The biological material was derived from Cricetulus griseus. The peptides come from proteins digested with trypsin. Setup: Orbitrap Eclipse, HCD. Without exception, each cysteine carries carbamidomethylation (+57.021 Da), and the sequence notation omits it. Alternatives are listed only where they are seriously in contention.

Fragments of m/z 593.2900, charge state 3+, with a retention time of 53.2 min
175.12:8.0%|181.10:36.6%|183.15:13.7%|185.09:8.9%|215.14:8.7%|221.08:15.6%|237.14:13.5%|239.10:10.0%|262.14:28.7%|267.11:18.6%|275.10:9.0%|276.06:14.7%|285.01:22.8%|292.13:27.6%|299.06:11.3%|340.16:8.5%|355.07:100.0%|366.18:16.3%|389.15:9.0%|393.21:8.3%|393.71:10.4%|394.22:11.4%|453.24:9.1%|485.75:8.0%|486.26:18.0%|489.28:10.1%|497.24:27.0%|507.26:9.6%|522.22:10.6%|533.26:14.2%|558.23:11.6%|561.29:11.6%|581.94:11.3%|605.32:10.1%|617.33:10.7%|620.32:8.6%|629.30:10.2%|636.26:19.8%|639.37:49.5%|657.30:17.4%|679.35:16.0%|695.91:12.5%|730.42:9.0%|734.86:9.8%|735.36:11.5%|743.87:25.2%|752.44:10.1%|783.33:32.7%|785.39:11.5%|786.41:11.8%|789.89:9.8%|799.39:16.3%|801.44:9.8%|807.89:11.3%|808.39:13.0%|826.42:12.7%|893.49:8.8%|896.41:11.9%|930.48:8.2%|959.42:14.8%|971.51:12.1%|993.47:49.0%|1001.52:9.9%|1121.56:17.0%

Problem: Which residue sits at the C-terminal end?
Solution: K = lysine.

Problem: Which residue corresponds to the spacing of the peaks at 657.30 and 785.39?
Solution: gap=128.09; residue=lysine (K); residue mass=128.09

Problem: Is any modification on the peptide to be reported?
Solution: No reportable modification.

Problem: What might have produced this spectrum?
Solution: YQEHVKPLFNMEDK (confidence 99%)

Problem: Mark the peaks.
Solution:
y2: 262.14
y4: 522.22
y5: 636.26
y6: 783.33
y7: 896.41
y8: 993.47
y8^2+: 497.24
y9: 1121.56
y9^2+: 561.29
y11^2+: 679.35
y12^2+: 743.87
y13^2+: 807.89
b2: 292.13
b4: 558.23
b5: 657.30
b6: 785.39
y12-H2O^2+: 734.86
y12-NH3^2+: 735.36
y13-NH3^2+: 799.39
b2-NH3: 275.10
b10-NH3^2+: 620.32
a5: 629.30
int(EHV): 366.18
y13^2+ 13C: 808.39

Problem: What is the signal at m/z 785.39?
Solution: Identity of m/z 785.39: b6 - the first 6 residues (YQEHVK), charge 1+.

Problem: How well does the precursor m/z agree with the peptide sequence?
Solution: The error is -1.3 ppm relative to the theoretical m/z of 593.2908.